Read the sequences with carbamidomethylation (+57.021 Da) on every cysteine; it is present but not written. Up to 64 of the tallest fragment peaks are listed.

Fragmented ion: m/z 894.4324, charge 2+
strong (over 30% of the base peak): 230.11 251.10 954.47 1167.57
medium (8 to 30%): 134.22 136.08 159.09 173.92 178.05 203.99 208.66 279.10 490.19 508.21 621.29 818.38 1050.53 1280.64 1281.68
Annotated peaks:
mz,ion
954.47,y9
1167.57,y11 +NV
1280.64,y12 +I
279.10,b2 +DY
508.21,b4 +TQ
621.29,b5 +I
490.19,b4-H2O
251.10,a2
230.11,int. TQ
136.08,imm. Y
Proposed sequence: DYTQINVGNLELSANH (good, 90%)
Elemental formula: C76H118N22O28; Theoretical neutral mass: 1786.8486 Da; Mass error: +0.9 ppm; Share of listed intensity explained: 73%; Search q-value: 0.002; From protein: Probable ATP-dependent RNA helicase DDX17 (DDX17, Q92841); Location: 373-388; Organism: Homo sapiens; Precursor neutral mass: 1786.850 Da

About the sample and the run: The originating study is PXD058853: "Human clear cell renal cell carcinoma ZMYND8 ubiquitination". Sampled organism(s): Homo sapiens. Conditions of this sample: strain: HEK293T; material: cell lysate immunoprecipitate; genotype: overexpression of tagged ZMYND8, ubiquitin and SPOP. Protein digestion was performed with trypsin. MS instrument: LTQ Orbitrap Elite. Fragments with a clear isotope pattern were recalculated as singly charged ions.